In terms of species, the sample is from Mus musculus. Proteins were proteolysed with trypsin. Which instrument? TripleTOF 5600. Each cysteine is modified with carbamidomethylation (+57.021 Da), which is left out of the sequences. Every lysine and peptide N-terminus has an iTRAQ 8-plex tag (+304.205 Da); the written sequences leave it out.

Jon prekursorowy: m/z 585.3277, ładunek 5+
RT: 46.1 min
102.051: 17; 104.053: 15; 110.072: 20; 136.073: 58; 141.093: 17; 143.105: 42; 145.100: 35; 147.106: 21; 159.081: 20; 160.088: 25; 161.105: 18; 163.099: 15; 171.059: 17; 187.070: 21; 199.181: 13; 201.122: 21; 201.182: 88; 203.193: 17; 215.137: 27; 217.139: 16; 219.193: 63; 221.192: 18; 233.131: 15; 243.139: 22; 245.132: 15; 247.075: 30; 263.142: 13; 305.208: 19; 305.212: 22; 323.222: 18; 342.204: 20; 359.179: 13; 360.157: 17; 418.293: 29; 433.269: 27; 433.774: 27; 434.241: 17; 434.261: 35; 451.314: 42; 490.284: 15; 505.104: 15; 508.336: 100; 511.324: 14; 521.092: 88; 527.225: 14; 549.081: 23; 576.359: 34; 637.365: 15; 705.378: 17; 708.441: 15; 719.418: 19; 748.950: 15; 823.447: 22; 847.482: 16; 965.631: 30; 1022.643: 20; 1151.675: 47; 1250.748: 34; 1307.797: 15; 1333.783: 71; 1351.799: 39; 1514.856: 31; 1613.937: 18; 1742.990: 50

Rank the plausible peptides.
EKVGEVTYVELLMDAEGK
ID confidence: almost certain
Alternative assignments: nothing close

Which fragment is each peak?
104.053  immonium M
136.073  immonium Y
305.212  cleaved tag
342.204  VEL internal
360.157  LMD internal
433.774  b2++
434.261  b1+
451.314  y1+
508.336  y2+
576.359  b5++
823.447  y5+
965.631  b3+
1022.643  b4+
1151.675  b5+
1250.748  b6+
1333.783  b7-H2O+
1351.799  b7+
1514.856  b8+
1613.937  b9+
1742.990  b10+

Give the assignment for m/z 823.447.
The peak at m/z 823.447 is y5+: the last 5 residues (DAEGK), charge 1+.